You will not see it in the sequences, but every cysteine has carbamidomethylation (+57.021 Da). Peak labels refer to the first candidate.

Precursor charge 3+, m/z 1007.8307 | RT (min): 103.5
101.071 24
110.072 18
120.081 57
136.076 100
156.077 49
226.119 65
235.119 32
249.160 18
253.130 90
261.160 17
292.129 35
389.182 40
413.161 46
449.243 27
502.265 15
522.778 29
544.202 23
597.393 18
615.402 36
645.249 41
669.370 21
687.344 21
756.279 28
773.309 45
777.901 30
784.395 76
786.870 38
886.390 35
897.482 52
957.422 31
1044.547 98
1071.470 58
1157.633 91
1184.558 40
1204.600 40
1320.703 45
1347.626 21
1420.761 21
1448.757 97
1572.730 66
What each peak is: 156.077: y1 +H, 253.130: y2 +P, 413.161: y3 +C, 544.202: y4 +M, 645.249: y5 +T, 773.309: y6 +Q, 886.390: y7 +I, 957.422: y8 +A, 1071.470: y9 +N, 1184.558: y10 +L, 1347.626: y11 +Y, 1572.730: y13 +PQ, 786.870: y13 2+, 669.370: b6, 784.395: b7 +D, 897.482: b8 +L, 449.243: b8 2+, 1044.547: b9 +F, 522.778: b9 2+, 1157.633: b10 +L, 1320.703: b11 +Y, 1448.757: b12 +Q, 235.119: y2-H2O, 756.279: y6-NH3, 1420.761: a12, 226.119: internal QP, 261.160: internal LF, 292.129: internal YQ, 389.182: internal YQP, 502.265: internal LYQP, 687.344: internal PQYLNA, 101.071: Imm-Q, 110.072: Imm-H, 120.081: Imm-F, 136.076: Imm-Y
Possible peptides:
* GRDNIIDLFLYQPQYLNAIQTMCPH selected as M+1 (confidence 0.90)
Elemental formula: C135H206N36O39S2; Monoisotopic mass: 3019.4684 Da; Bonds covered: 18 of 24; Source protein: Eukaryotic translation initiation factor 3 subunit E (EIF3E, P60228); Species: Homo sapiens; Precursor neutral mass: 3020.470 Da (M+1 peak); Order taken from the database: G1-I6, P13-Q14

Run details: organism=Homo sapiens. Fragmentation method: HCD.